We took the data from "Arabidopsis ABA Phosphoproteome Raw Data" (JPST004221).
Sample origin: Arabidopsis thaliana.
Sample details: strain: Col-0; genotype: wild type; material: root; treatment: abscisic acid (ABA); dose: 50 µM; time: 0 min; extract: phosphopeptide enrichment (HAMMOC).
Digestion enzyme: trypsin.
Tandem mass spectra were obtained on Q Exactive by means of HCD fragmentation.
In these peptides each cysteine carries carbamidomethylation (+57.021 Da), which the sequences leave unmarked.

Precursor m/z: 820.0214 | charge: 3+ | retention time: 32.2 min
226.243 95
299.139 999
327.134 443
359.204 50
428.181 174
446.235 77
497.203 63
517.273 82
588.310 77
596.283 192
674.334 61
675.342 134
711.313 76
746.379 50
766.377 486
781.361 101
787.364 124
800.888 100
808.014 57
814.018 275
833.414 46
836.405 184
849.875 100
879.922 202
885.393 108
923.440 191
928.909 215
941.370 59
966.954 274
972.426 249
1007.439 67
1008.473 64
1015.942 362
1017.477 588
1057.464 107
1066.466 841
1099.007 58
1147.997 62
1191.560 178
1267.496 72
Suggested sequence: YYTSSSAS[Phospho]PSRPSSSSASAASPSR
Confidence: 99%
Modifications: phosphorylation on S8
Molecular formula: C97H153N30O43P
Intensity explained: 94%
Cleavages seen: 17 of 23
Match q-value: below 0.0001
Observed mass: 2457.042 Da
Peak identities:
226.243 95 ?
299.139 999 a2
327.134 443 b2
359.204 50 y3
428.181 174 b3
446.235 77 y4
497.203 63 b4-H2O
517.273 82 y5
588.310 77 y6
596.283 192 y13++
674.334 61 y14++
675.342 134 y7
711.313 76 y22+++
746.379 50 y8
766.377 486 y16++
781.361 101 ?
787.364 124 p-H3PO4+++
800.888 100 y17-H3PO4++
808.014 57 ?
814.018 275 p-H2O+++
833.414 46 y9
836.405 184 y18-H3PO4++
849.875 100 y17++
879.922 202 y19-H3PO4++
885.393 108 y18++
923.440 191 y20-H3PO4++
928.909 215 y19++
941.370 59 ?
966.954 274 y21-H3PO4++
972.426 249 y20++
1007.439 67 ?
1008.473 64 ?
1015.942 362 y21++
1017.477 588 y22-H3PO4++
1057.464 107 y22-H2O++
1066.466 841 y22++
1099.007 58 y23-H3PO4++
1147.997 62 y23++
1191.560 178 y13
1267.496 72 b11